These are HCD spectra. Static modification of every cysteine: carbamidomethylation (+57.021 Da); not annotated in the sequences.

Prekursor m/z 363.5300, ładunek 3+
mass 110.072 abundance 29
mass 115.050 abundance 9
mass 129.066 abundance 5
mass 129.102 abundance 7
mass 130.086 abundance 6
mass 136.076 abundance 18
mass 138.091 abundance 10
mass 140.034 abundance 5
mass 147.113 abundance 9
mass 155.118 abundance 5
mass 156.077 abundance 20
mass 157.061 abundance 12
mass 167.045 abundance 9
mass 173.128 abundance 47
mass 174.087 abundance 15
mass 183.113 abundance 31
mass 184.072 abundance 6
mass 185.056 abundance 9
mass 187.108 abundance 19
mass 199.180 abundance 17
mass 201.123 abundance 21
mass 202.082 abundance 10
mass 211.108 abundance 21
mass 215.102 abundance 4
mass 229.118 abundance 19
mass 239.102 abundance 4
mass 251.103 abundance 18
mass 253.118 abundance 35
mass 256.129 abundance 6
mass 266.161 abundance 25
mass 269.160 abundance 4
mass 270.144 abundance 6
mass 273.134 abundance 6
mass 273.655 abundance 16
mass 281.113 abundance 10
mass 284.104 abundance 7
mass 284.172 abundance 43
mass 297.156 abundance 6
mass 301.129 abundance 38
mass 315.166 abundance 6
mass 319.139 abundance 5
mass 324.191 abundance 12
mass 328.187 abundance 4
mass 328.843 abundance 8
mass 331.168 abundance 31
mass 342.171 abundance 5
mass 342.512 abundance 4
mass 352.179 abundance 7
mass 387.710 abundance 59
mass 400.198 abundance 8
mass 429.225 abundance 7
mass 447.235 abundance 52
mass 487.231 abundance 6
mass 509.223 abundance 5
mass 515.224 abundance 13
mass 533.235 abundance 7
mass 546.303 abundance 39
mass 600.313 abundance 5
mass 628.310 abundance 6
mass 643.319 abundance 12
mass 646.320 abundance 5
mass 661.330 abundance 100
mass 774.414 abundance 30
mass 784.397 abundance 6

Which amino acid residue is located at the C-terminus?
The residue is lysine (K).

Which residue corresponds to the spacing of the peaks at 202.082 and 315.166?
The difference is 113.084, which corresponds to leucine or isoleucine (L/I), residue mass 113.084.

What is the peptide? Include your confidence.
- NSIIDVYHK | 99%

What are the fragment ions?
147.113 is y(1), 284.172 is y(2), 447.235 is y(3), 546.303 is y(4), 273.655 is y(4)(2+), 661.330 is y(5), 331.168 is y(5)(2+), 774.414 is y(6), 387.710 is y(6)(2+), 202.082 is b(2), 315.166 is b(3), 129.102 is y(1)-H2O, 130.086 is y(1)-NH3, 266.161 is y(2)-H2O, 429.225 is y(3)-H2O, 643.319 is y(5)-H2O, 184.072 is b(2)-H2O, 185.056 is b(2)-NH3, 297.156 is b(3)-H2O, 174.087 is a(2), 173.128 is int. SI-CO, 183.113 is int. SI-H2O, 187.108 is int. DV-CO, 201.123 is int. SI, 215.102 is int. DV, 229.118 is int. ID, 273.134 is int. YH-CO, 301.129 is int. YH, 328.187 is int. IDV, 400.198 is int. VYH, 515.224 is int. DVYH, 110.072 is immonium H, 136.076 is immonium Y

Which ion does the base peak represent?
m/z: 661.330 | Ion: y(5) | Description: the last 5 residues (DVYHK), charge 1+

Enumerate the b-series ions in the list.
b2 and b3.